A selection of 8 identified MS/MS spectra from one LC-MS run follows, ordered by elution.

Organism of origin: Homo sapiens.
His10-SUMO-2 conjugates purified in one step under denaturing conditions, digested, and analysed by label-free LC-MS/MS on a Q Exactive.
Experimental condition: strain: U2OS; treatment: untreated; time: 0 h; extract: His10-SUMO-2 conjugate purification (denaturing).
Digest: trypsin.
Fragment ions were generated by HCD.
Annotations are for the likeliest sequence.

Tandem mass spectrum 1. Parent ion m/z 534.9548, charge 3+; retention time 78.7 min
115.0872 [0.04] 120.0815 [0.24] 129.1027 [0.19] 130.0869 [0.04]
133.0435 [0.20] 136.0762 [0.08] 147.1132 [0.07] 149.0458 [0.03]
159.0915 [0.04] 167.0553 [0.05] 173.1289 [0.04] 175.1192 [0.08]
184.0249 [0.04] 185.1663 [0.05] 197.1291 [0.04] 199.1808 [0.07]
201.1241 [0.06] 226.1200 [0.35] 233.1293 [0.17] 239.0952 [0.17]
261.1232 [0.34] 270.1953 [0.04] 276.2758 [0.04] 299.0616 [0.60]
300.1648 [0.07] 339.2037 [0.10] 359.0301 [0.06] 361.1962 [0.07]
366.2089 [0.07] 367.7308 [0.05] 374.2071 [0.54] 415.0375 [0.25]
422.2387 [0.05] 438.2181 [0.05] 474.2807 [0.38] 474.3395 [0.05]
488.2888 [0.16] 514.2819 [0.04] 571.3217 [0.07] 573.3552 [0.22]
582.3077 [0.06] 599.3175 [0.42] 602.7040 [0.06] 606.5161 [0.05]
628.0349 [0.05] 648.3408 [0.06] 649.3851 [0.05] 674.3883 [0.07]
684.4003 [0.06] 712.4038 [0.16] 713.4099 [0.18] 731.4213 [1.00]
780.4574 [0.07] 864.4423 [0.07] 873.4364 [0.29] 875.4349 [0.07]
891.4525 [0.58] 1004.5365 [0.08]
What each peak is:
  175.1192 y1 +R
  361.1962 y2 +W
  474.2807 y3 +L
  573.3552 y4 +V
  674.3883 y5 +T
  731.4213 y6 +G
  366.2089 y6(2+)
  891.4525 y7 +C[Carbamidomethyl]
  1004.5365 y8 +I
  261.1232 b2 +PY
  374.2071 b3 +L
  599.3175 b5 +PQ
  712.4038 b6 +I
  713.4099 y6-H2O
  873.4364 y7-H2O
  233.1293 a2
  571.3217 a5
  173.1289 internal TV-CO
  201.1241 internal TV
  226.1200 internal PQ
  339.2037 internal LPQ
  133.0435 imm C(cam)
  136.0762 imm Y
  159.0915 imm W
Top hit: PYLPQIC[Carbamidomethyl]GTVLWR
Confidence: very strong
Lower-ranked matches: none close
Modified residues: carbamidomethylation on C7; Explained intensity: 64%; Observed mass: 1601.843 Da

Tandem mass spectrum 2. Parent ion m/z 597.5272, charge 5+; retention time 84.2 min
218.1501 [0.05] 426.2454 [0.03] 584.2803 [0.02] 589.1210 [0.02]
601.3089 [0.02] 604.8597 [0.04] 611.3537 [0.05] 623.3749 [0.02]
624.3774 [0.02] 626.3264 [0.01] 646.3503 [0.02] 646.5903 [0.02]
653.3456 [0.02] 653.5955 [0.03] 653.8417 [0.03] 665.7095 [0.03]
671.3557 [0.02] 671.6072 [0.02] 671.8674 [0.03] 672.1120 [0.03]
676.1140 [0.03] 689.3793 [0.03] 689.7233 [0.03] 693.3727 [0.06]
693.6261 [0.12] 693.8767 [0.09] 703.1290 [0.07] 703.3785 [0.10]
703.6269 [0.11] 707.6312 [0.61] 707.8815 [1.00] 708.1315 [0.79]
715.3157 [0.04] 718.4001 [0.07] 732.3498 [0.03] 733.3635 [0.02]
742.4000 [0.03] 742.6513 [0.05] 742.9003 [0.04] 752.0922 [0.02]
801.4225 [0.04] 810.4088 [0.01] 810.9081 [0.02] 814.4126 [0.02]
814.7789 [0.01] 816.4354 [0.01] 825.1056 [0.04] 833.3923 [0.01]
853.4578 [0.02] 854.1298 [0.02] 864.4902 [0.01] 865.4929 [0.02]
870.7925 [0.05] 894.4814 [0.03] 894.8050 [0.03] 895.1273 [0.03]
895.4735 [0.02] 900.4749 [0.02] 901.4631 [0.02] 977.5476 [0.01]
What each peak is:
  218.1501 y2 +AK
  426.2454 y4 +AH
  626.3264 y6 +AE
  604.8597 y11(2+)
  611.3537 y16(3+)
  665.7095 y17(3+) +Y
  689.3793 y18(3+) +A
  718.4001 y19(3+) +S
  601.3089 b6
  732.3498 b7 +M
  853.4578 b23(3+)
  584.2803 b6-NH3
  715.3157 b7-NH3
Top hit: [Carbamyl]-IGSSRGMVSAYPRQLESLIRLAEAHAK
Confidence: strong
Lower-ranked matches: none close
Modified residues: carbamylation on the N-terminus; Explained intensity: 10%; Observed mass: 2982.600 Da

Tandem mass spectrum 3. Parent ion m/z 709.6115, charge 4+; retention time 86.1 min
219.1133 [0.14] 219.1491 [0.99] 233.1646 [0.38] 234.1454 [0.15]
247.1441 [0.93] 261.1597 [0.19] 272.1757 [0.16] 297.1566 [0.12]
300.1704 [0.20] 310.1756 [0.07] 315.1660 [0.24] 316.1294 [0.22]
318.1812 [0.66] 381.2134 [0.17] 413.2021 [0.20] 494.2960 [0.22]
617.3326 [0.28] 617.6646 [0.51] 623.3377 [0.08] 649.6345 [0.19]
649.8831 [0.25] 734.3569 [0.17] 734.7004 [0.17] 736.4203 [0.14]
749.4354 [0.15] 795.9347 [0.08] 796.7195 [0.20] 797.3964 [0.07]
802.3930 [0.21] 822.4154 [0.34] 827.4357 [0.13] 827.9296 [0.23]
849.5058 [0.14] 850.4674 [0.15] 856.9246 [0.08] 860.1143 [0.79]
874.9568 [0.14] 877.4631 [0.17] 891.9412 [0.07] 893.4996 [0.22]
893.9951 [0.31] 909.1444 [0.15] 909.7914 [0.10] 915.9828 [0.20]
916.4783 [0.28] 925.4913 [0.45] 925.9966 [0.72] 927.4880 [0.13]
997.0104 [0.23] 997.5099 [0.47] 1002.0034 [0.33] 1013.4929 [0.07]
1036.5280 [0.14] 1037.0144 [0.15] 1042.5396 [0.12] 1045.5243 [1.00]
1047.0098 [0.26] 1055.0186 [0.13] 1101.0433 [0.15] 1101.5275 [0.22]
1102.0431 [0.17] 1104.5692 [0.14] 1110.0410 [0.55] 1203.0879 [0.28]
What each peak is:
  234.1454 y2 +SK
  381.2134 y3 +F
  494.2960 y4 +I
  623.3377 y5 +E
  736.4203 y6 +L
  849.5058 y7 +L
  749.4354 y12(2+)
  850.4674 y14(2+) +SD
  915.9828 y15(2+) +M
  1002.0034 y17(2+) +GD
  1045.5243 y18(2+) +S
  1110.0410 y19(2+) +E
  1203.0879 y20(2+) +W
  802.3930 y20(3+)
  247.1441 b2 +VF
  318.1812 b3 +A
  1036.5280 y18-H2O(2+)
  1037.0144 y18-NH3(2+)
  1101.0433 y19-H2O(2+)
  1101.5275 y19-NH3(2+)
  300.1704 b3-H2O
  219.1491 a2
  219.1133 internal FA
  233.1646 internal IF-CO
  261.1597 internal IF
  316.1294 internal WE
  916.4783 y15(2+)+i
Top hit: VFALWESGDMSDQHRQVLLEIFSK
Confidence: very strong
Lower-ranked matches: none close
Modified residues: none; Explained intensity: 50%; Observed mass: 2834.417 Da

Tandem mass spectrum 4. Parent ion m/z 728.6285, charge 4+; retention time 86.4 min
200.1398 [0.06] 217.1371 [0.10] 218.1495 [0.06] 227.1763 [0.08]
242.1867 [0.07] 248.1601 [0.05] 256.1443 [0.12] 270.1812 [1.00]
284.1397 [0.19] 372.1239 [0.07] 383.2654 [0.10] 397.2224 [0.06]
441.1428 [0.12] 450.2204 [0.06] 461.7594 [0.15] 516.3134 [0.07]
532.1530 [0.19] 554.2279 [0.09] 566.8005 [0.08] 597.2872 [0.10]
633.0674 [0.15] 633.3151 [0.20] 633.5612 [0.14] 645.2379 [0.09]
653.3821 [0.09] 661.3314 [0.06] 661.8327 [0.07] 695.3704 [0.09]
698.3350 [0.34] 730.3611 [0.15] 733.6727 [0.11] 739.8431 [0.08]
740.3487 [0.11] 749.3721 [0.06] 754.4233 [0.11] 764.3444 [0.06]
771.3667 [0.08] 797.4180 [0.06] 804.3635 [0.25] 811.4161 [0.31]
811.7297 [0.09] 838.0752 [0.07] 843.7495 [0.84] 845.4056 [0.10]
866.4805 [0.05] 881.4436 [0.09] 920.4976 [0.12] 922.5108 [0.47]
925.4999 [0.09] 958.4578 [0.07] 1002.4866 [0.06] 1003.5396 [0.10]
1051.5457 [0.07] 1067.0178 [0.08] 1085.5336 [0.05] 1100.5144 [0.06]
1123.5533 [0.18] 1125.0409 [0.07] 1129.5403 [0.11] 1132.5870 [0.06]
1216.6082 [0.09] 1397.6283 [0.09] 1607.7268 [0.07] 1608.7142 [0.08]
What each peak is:
  218.1495 y2 +AK
  516.3134 y5 +NAL
  754.4233 y7 +TH
  922.5108 y9 +PA
  461.7594 y9(2+)
  1051.5457 y10 +E
  1002.4866 y18(2+)
  1067.0178 y19(2+) +E
  1123.5533 y20(2+) +L
  749.3721 y20(3+)
  843.7495 y22(3+) +PW
  633.0674 y22(4+)
  881.4436 y23(3+) +L
  661.3314 y23(4+)
  270.1812 b2 +[Carbamyl]-LL
  383.2654 b3 +L
  200.1398 y2-H2O
  958.4578 y17-NH3(2+)
  242.1867 a2
  227.1763 internal LL
  256.1443 internal PW-CO
  284.1397 internal PW
  397.2224 internal LPW
  633.3151 y22(4+)+i
  633.5612 y22(4+)+2i
Top hit: [Carbamyl]-LLLPWLEARIHEGC[Carbamidomethyl]EEPATHNALAK
Confidence: very strong
Lower-ranked matches: none close
Modified residues: carbamylation on the N-terminus and carbamidomethylation on C14; Explained intensity: 53%; Observed mass: 2910.485 Da

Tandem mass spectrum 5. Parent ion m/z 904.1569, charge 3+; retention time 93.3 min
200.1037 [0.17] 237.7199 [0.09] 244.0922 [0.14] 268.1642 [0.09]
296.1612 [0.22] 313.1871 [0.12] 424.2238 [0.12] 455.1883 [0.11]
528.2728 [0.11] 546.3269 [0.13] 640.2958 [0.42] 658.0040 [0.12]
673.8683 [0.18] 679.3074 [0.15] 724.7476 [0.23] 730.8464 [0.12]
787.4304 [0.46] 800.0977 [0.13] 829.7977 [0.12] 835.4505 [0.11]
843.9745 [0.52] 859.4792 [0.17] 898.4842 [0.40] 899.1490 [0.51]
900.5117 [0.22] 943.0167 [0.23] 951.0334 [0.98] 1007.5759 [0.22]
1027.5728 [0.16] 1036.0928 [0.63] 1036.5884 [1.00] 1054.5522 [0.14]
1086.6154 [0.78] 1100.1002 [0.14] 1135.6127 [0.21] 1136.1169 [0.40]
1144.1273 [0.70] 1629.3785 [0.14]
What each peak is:
  673.8683 y10(2+)
  787.4304 y12(2+) +QV
  843.9745 y13(2+) +L
  900.5117 y14(2+) +I
  951.0334 y15(2+) +T
  1007.5759 y16(2+) +L
  1036.0928 y17(2+) +G
  1086.6154 y18(2+) +T
  1144.1273 y19(2+) +D
  296.1612 b3 +[Gln->pyro-Glu]-QLA
  424.2238 b4 +Q
  640.2958 b6 +DT
  835.4505 y13-NH3(2+)
  1027.5728 y17-NH3(2+)
  1135.6127 y19-NH3(2+)
  679.3074 b7-H2O
  268.1642 a3
  898.4842 precursor-NH3(3+)
  200.1037 internal AQ
  244.0922 internal QD
  313.1871 internal LAQ
  1036.5884 y17(2+)+i
  1136.1169 y19-NH3(2+)+i
Top hit: [Gln->pyro-Glu]-QLAQDTGLTILQVNNWFINARRR
Confidence: strong
Lower-ranked matches: none close
Modified residues: cyclisation to pyroglutamate on the N-terminus; Explained intensity: 77%; Observed mass: 2709.449 Da

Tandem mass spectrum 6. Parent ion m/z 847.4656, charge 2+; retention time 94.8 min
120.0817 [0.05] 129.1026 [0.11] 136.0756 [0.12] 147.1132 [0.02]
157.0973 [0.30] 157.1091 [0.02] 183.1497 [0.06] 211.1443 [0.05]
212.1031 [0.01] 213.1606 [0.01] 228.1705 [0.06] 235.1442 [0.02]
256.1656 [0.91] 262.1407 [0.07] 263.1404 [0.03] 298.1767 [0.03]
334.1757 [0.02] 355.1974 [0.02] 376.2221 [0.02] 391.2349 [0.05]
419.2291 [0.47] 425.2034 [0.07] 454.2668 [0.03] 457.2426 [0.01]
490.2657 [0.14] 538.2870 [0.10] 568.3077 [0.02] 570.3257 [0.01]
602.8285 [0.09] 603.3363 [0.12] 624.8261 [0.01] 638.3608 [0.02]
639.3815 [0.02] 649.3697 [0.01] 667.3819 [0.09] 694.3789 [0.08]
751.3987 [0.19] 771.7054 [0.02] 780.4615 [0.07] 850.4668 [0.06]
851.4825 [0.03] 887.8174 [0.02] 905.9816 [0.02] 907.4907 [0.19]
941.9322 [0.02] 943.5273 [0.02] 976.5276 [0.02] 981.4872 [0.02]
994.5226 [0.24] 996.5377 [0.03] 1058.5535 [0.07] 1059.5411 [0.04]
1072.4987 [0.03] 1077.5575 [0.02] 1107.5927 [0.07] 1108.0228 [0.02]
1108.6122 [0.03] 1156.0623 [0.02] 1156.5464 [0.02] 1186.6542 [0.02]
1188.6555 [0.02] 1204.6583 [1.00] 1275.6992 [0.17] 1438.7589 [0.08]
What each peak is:
  147.1132 y1 +K
  262.1407 y2 +D
  425.2034 y3 +Y
  538.2870 y4 +L
  694.3789 y6 +GV
  751.3987 y7 +G
  850.4668 y8 +V
  907.4907 y9 +G
  994.5226 y10 +S
  1204.6583 y12 +PL
  602.8285 y12(2+)
  1275.6992 y13 +A
  1438.7589 y14 +Y
  157.0973 b1 +[Carbamyl]-L
  256.1656 b2 +V
  419.2291 b3 +Y
  490.2657 b4 +A
  943.5273 b9
  1186.6542 y12-H2O
  129.1026 a1
  228.1705 a2
  391.2349 a3
  183.1497 internal PL-CO
  211.1443 internal PL
  213.1606 internal VL
  235.1442 internal VY-CO
  263.1404 internal VY
  298.1767 internal PLS
  334.1757 internal VYA
  355.1974 internal PLSG
  376.2221 internal VLY
  454.2668 internal PLSGV
  136.0756 imm Y
Top hit: [Carbamyl]-LVYAPLSGVGGVLYDK
Confidence: very strong
Lower-ranked matches: none close
Modified residues: carbamylation on the N-terminus; Explained intensity: 83%; Observed mass: 1692.917 Da

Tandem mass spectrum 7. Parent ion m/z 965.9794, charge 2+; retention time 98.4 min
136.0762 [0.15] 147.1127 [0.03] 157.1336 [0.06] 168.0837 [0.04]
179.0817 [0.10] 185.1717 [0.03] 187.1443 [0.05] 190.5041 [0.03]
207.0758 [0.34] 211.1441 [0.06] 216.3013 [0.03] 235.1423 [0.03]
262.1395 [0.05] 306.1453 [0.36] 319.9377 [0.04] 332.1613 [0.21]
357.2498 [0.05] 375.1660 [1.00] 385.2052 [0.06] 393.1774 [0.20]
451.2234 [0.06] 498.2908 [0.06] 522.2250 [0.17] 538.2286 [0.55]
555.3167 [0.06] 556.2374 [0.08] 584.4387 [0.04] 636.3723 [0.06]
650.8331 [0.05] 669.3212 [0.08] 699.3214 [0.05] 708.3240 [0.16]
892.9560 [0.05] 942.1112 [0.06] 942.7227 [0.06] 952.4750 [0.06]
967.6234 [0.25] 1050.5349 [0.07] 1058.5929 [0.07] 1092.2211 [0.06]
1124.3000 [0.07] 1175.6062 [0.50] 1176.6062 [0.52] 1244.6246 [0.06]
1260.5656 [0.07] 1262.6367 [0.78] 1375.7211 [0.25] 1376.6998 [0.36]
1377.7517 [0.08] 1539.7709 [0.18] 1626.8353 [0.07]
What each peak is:
  147.1127 y1 +K
  262.1395 y2 +D
  522.2250 y4 +ME
  708.3240 y6 +SV
  1175.6062 y11
  1262.6367 y12 +S
  1375.7211 y13 +I
  207.0758 b1 +[Carbamyl]-Y
  306.1453 b2 +V
  393.1774 b3 +S
  556.2374 b4 +Y
  669.3212 b5 +I
  1244.6246 y12-H2O
  375.1660 b3-H2O
  538.2286 b4-H2O
  179.0817 a1
  211.1441 internal PL
  555.3167 internal PLSAVS
  136.0762 imm Y
  1176.6062 y11+i
Top hit: [Carbamyl]-YVSYISPLSAVSVMEDK
Confidence: very strong
Lower-ranked matches: none close
Modified residues: carbamylation on the N-terminus; Explained intensity: 69%; Observed mass: 1929.944 Da

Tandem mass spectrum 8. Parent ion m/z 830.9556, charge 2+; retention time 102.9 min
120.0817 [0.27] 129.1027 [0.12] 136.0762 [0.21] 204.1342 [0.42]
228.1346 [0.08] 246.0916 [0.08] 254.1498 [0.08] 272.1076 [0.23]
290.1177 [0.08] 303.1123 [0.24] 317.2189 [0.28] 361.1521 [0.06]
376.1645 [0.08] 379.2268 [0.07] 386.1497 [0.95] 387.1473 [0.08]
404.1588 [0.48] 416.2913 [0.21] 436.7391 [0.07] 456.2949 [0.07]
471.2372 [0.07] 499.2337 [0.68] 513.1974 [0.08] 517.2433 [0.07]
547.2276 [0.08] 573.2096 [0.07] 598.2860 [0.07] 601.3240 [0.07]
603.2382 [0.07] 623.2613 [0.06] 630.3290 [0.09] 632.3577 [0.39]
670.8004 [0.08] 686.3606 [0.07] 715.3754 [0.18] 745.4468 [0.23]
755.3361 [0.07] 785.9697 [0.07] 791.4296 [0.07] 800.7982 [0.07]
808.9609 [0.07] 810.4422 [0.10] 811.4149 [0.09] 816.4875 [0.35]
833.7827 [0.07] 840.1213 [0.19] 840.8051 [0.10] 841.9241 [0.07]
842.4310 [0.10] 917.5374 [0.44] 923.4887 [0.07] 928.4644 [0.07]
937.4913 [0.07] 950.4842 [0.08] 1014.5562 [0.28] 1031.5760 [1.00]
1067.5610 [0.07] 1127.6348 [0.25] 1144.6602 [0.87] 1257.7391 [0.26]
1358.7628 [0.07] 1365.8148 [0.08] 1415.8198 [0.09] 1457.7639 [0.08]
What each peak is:
  204.1342 y2 +GK
  317.2189 y3 +I
  416.2913 y4 +V
  632.3577 y6 +SE
  745.4468 y7 +I
  816.4875 y8 +A
  917.5374 y9 +T
  1031.5760 y10 +N
  1144.6602 y11 +L
  1257.7391 y12 +L
  1415.8198 y14 +GT
  246.0916 b2 +[Carbamyl]-AM
  303.1123 b3 +G
  404.1588 b4 +T
  517.2433 b5 +L
  630.3290 b6 +L
  1457.7639 b14
  129.1027 y1-H2O
  1014.5562 y10-NH3
  1127.6348 y11-NH3
  386.1497 b4-H2O
  499.2337 b5-H2O
  376.1645 a4
  228.1346 internal LN
  272.1076 internal MGT-H2O
  290.1177 internal MGT
Top hit: [Carbamyl]-AMGTLLNTAISEVIGK
Confidence: very strong
Lower-ranked matches: none close
Modified residues: carbamylation on the N-terminus; Explained intensity: 71%; Observed mass: 1659.897 Da